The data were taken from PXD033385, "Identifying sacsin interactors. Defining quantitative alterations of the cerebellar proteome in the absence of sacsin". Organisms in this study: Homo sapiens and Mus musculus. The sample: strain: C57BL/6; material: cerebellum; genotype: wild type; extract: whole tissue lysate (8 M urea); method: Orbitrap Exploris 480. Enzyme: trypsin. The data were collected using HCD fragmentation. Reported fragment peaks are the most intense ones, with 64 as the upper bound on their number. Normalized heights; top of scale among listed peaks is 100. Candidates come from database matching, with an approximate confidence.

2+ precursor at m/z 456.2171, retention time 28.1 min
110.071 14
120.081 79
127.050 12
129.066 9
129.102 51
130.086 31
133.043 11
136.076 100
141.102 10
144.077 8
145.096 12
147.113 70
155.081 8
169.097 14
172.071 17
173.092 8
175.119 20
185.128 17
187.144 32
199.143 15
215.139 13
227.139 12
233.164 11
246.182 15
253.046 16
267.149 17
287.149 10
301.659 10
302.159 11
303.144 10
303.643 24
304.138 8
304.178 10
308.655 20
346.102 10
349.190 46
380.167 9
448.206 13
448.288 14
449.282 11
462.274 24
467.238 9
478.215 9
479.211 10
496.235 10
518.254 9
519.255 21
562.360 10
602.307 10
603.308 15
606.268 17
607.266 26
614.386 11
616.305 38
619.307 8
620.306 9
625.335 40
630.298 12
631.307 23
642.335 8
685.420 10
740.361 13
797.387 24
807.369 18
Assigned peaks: 129.102: y1-H2O; 130.086: y1-NH3; 136.076: immonium Y; 144.077: a2; 147.113: y1; 172.071: b2; 246.182: y2; 349.190: y3; 462.274: y4; 625.335: y5; 740.361: y6; 797.387: y7
Interpretation: NGDYLCVK (confident)
PTMs: none | Elemental formula: C39H62N10O13S | Theoretical neutral mass: 910.4219 Da | Precursor mass error: -2.4 ppm | Share of listed intensity explained: 36% | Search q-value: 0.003 | Neutral mass: 910.420 Da | Residues the ladder does not order: none